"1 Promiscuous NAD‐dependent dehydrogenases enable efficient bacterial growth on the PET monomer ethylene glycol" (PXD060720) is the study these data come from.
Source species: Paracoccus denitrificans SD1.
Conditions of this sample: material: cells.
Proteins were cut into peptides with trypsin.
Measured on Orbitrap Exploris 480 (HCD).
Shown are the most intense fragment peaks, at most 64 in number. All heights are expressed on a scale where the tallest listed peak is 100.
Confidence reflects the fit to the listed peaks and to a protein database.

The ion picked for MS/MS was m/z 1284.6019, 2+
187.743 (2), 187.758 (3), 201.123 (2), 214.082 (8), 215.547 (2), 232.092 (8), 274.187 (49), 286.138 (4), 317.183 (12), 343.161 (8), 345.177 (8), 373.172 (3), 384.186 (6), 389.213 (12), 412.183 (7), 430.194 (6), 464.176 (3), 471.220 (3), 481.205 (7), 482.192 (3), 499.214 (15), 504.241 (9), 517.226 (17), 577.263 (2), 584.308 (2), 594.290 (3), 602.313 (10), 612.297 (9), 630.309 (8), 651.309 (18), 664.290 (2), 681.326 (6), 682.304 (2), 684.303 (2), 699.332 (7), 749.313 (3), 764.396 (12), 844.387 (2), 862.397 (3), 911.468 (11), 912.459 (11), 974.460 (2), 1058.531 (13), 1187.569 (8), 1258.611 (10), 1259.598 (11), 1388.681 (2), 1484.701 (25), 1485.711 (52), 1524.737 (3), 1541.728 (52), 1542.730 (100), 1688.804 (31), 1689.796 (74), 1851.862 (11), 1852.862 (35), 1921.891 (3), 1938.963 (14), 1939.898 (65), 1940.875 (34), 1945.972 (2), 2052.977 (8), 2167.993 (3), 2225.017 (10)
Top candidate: SSGIGDISYFGPEAEFFLFDDVR (confident)
Modified residues: none | Molecular formula: C119H166N26O38 | Theoretical neutral mass: 2567.1856 Da | Precursor error: +1.4 ppm | Explained intensity: 44%
Ion assignments: 214.082 b(3)-H2O, 232.092 b(3), 274.187 y(2), 286.138 internal IGD, 317.183 a(4), 343.161 internal GIGD, 345.177 b(4), 373.172 internal GDIS, 384.186 b(5)-H2O, 389.213 y(3), 499.214 b(6)-H2O, 504.241 y(4), 517.226 b(6), 602.313 a(7), 612.297 b(7)-H2O, 630.309 b(7), 651.309 y(5), 699.332 b(8)-H2O, 764.396 y(6), 862.397 b(9)-H2O, 911.468 y(7), 1058.531 y(8), 1187.569 y(9), 1258.611 y(10), 1484.701 y(12), 1541.728 y(13), 1688.804 y(14), 1851.862 y(15)